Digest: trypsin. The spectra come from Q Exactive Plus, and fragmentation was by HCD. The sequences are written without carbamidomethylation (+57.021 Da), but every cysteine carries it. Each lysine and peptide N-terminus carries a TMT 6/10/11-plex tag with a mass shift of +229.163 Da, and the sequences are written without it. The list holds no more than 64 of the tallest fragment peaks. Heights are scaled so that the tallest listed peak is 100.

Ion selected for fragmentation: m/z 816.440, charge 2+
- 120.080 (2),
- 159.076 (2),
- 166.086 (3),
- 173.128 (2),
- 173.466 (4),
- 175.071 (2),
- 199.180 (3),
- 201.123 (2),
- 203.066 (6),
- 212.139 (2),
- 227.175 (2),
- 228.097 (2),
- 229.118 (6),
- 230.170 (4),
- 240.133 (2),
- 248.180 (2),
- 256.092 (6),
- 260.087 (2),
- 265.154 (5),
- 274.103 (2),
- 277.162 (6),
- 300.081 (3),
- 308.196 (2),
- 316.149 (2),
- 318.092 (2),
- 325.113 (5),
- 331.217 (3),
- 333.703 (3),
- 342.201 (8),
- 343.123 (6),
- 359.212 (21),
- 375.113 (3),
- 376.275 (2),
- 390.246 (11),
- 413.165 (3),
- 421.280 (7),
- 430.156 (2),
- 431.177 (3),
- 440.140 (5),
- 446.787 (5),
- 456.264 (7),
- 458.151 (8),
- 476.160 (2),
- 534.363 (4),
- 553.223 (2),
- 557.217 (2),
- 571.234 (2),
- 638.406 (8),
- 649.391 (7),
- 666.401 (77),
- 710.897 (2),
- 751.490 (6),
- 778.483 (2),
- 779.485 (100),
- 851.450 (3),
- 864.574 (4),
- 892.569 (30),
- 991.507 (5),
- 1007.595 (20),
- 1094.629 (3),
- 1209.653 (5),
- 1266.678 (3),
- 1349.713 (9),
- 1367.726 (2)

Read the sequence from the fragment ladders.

Converting the precursor at m/z 816.440 (2+) to neutral mass gives 1630.865 Da.

b ladder, starting at 1.007 for a proton, read from the N-terminus:
b1 359.212: +358.205 = E with the terminal +229.16
b2 456.264: +97.052 = P
b4 666.401: +210.137 = maybe L/I + P; order not shown
b5 779.485: +113.084 = L/I
b6 892.569: +113.084 = L/I
b7 1007.595: +115.026 = D
b8 1094.629: +87.034 = S
b9 1209.653: +115.024 = D
b10 1266.678: +57.025 = G
b11 1367.726: +101.048 = T
Spacing between the final b ion and MH+ minus water: 246.14 = maybe F + V; order not shown

Result: EP[gap 210.137]LLDSDGT[gap 246.14], incomplete where a mass is shown. Leu and Ile weigh the same, so both are written L.

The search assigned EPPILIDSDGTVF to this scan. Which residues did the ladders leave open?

PI weighs 210.137, for the gap of 210.137.
VF weighs 246.137, for the gap of 246.14.
Total: 1630.866 Da calculated, 1630.865 Da from the precursor.

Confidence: near certain
Annotation:
mz,ion
166.09,y1
265.15,y2
359.21,b1
456.26,b2
666.40,b4
779.49,b5
892.57,b6
1007.60,b7
1094.63,b8
1209.65,b9
1266.68,b10
1367.73,b11
1349.71,b11-18
331.22,a1
638.41,a4
751.49,a5
864.57,a6
159.08,int(GT)
173.13,int(TV-28)
175.07,int(DS-28)
199.18,int(IL-28)
201.12,int(TV)
203.07,int(DS)
227.18,int(IL)
229.12,int(ID)
256.09,int(DGT-18)
260.09,int(SDG)
274.10,int(DGT)
300.08,int(DSD-18)
308.20,int(PPI)
316.15,int(IDS)
318.09,int(DSD)
342.20,int(LID)
375.11,int(DSDG)
421.28,int(PPIL)
431.18,int(IDSD)
534.36,int(PPILI)
649.39,int(PPILID)
120.08,Imm-F
230.17,tag ion